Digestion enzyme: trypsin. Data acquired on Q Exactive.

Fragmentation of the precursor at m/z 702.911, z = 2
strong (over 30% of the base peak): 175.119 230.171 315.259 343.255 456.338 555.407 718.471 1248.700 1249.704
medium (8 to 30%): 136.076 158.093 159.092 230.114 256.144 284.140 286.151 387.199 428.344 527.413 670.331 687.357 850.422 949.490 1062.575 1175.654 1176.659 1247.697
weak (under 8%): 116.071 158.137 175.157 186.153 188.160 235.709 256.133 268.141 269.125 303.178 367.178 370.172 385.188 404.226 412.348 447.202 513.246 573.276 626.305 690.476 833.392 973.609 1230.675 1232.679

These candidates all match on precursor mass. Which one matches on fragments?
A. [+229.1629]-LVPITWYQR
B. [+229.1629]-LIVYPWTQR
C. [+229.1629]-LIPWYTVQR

B, that is, [+229.1629]-LIVYPWTQR. A count of matched b and y ions gives 4 for A, 11 for B and 6 for C.

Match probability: 99%
Assigned peaks:
Imm-Y 136.076
y1-17 158.093
Imm-W 159.092
y1 175.119
internal-TQ 230.114
tag ion 230.171
internal-PW-28 256.144
internal-PW 284.140
y2-17 286.151
y2 303.178
a1 315.259
b1 343.255
internal-PWT-18 367.178
internal-PWT 385.188
y3-17 387.199
y3 404.226
a2 428.344
internal-YPW 447.202
b2 456.338
internal-PWTQ 513.246
a3 527.413
b3 555.407
y4-17 573.276
y5-17 670.331
y5 687.357
a4 690.476
b4 718.471
y6-17 833.392
y6 850.422
y7 949.490
y8 1062.575